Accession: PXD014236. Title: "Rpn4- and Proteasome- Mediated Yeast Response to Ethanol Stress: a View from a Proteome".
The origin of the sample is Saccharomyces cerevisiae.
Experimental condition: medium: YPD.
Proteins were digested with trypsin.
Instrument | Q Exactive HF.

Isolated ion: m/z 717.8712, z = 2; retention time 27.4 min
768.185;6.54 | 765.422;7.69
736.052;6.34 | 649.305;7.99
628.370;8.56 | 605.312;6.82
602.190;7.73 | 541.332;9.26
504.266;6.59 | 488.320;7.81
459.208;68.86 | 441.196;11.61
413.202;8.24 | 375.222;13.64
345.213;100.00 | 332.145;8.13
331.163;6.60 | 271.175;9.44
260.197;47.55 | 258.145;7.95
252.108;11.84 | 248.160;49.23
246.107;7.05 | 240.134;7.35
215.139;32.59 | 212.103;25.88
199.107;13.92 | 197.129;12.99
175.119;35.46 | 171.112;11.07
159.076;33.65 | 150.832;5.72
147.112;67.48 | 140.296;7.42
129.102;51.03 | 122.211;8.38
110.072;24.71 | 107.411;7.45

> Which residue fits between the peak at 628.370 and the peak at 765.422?
Spacing 137.052 -> histidine (H), residue mass 137.059.

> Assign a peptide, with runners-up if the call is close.
- SASPNVNHSPVPTK [0.99]

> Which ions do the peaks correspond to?
110.07 [imm. H], 129.10 [y1-H2O], 147.11 [y1], 159.08 [b2], 246.11 [b3], 248.16 [y2], 345.21 [y3], 541.33 [y5], 628.37 [y6], 649.31 [internal PNVNHS], 765.42 [y7]

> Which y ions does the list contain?
y1, y2, y3, y5, y6 and y7.

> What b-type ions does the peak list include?
b2 and b3.